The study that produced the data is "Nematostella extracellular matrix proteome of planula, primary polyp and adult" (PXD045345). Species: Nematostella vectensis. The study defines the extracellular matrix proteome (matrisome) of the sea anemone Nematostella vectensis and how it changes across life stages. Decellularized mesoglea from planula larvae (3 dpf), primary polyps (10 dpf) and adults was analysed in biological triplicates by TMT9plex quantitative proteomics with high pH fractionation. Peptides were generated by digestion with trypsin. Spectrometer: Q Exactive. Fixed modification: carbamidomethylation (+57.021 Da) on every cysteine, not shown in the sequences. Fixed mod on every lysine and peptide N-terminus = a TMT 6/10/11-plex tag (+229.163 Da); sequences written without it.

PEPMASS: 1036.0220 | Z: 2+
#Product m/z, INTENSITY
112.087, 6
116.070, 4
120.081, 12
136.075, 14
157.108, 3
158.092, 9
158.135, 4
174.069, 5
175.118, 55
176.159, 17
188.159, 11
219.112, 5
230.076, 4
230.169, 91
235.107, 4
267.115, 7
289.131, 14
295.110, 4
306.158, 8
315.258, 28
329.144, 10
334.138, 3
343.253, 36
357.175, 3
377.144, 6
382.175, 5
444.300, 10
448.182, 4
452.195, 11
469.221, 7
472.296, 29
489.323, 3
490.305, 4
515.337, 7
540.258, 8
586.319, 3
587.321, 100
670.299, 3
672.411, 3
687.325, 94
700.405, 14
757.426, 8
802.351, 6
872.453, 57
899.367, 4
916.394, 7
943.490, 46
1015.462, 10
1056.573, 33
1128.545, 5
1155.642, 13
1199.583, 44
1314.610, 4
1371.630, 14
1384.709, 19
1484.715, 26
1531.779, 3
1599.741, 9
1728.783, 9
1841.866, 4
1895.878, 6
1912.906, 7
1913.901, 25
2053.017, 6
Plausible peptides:
1. LEDLGDAIVNDFAYMR | 99%
Formula: C89[13C]4H144N21[15N]O29S
Monoisotopic mass: 2070.0295 Da
Mass error: -0.0 ppm
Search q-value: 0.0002
Source protein: GOLD domain-containing protein (NEMVEDRAFT_v1g185723, A7S4Z3)
Protein positions: 142-157
Observed mass: 2070.029 Da
Fragment ions: b3 (587.321), y5 (687.325), intact tag (230.169), b6 (872.453), y1 (175.118), b7 (943.490), y10 (1199.583), b1 (343.253), b8 (1056.573), b2 (472.296), a1 (315.258), y13 (1484.715), b11 (1384.709), y12 (1371.630), y2-NH3 (289.131), b4 (700.405), Y immonium (136.075), b9 (1155.642), F immonium (120.081), y3-NH3 (452.195), a2 (444.300), y8 (1015.462), internal VND (329.144), y14 (1599.741), y1-NH3 (158.092), y15 (1728.783), b5 (757.426), y4 (540.258), y2 (306.158), y7 (916.394), internal YM-CO (267.115), y3 (469.221), y6 (802.351), internal NDF (377.144), R-NH3 immonium (112.087), y9 (1128.545), internal FAY (382.175), internal FA (219.112), y11 (1314.610), internal ND (230.076), internal NDFA (448.182), internal YM (295.110), internal AY (235.107), y7-NH3 (899.367), internal DFA (334.138), y5-NH3 (670.299), a4 (672.411), y1-H2O (157.108), b12 (1531.779), internal LGDA (357.175)